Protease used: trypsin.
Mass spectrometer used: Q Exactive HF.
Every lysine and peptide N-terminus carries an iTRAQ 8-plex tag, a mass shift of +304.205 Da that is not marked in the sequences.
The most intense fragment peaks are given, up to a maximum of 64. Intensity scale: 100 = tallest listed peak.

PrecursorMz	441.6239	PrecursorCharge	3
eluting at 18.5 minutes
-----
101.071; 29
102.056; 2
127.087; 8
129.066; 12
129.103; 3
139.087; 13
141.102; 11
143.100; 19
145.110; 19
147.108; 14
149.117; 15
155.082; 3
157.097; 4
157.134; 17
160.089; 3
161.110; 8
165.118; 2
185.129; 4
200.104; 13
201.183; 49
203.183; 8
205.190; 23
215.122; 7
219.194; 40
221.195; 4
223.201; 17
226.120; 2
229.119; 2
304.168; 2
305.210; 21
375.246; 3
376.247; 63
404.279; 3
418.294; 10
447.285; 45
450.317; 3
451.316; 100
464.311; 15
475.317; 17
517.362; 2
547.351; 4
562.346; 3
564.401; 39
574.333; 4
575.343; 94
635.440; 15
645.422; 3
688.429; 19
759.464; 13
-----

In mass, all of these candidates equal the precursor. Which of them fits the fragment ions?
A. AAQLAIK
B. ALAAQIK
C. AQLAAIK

Best fit: A
Number of matched b and y ions: 8 for A, 4 for B and 6 for C.

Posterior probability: 99%
Assignments: 101.071 = immonium Q, 157.134 = int. LA-CO, 185.129 = int. LA, 200.104 = int. AQ, 305.210 = whole tag, 376.247 = b(1)+, 447.285 = b(2)+, 451.316 = y(1)+, 547.351 = a(3)+, 564.401 = y(2)+, 575.343 = b(3)+, 635.440 = y(3)+, 688.429 = b(4)+, 759.464 = b(5)+